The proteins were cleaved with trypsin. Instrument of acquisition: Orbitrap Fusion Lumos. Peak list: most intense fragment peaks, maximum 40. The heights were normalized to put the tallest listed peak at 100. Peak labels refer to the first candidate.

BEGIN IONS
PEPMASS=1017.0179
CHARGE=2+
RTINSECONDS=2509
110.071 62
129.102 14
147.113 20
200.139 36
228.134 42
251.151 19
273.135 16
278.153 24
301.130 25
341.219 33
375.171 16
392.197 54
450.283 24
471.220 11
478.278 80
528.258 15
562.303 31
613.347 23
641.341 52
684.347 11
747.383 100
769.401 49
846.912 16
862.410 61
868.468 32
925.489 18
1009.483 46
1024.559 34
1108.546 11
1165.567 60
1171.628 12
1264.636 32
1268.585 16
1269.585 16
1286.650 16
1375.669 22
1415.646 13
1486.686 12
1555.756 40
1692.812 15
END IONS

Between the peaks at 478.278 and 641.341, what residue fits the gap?
The gap comes to 163.063. The residue that fits is tyrosine (Y), residue mass 163.063.

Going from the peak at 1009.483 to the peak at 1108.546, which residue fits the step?
It works out to 99.063, which fits valine (V) (residue mass 99.068).

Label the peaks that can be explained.
ion	m/z
y7	747.383
b4	478.278
H immonium	110.071
y8	862.410
y11	1165.567
y3	392.197
b5	641.341
b6	769.401
y9	1009.483
b2	228.134
y14	1555.756
a2	200.139
b9	1024.559
b3	341.219
b7	868.468
y12	1264.636
y5	562.303
int(HY)	301.130
y2	278.153
a4	450.283
a5	613.347
y13-NH3	1375.669
y1	147.113
int(LH)	251.151
b8	925.489
y3-NH3	375.171
b11	1286.650
int(HY-CO)	273.135
y15++	846.912
y15	1692.812
int(HYQV)	528.258
y1-H2O	129.102
b10	1171.628
y10	1108.546

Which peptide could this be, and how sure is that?
NLLHYQVGVFN[Deamidated]GQGINMK
How sure: very high, 99%